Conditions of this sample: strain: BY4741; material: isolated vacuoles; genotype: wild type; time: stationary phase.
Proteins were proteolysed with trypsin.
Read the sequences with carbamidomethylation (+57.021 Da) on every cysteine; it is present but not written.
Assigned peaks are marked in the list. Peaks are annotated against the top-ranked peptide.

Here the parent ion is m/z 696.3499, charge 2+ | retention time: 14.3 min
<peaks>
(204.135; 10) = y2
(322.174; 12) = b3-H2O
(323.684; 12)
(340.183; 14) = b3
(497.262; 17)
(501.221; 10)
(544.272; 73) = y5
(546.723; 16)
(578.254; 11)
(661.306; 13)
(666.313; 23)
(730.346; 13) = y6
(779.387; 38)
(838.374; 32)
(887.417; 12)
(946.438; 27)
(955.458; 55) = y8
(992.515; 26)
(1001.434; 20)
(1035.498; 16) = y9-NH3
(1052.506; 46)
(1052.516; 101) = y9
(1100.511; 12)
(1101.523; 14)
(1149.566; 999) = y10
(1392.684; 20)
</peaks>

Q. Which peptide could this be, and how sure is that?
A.
1) EIPPPQWPQDGK 0.99

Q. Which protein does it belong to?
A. ATP-dependent bile acid permease (YBT1, P32386), residues 1369 to 1380.

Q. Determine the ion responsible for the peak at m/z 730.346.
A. That peak, m/z 730.346, is y6: the last 6 residues (WPQDGK), charge 1+.

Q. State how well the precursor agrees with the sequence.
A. m/z calculated: 696.3513. Resulting error: -2.1 ppm.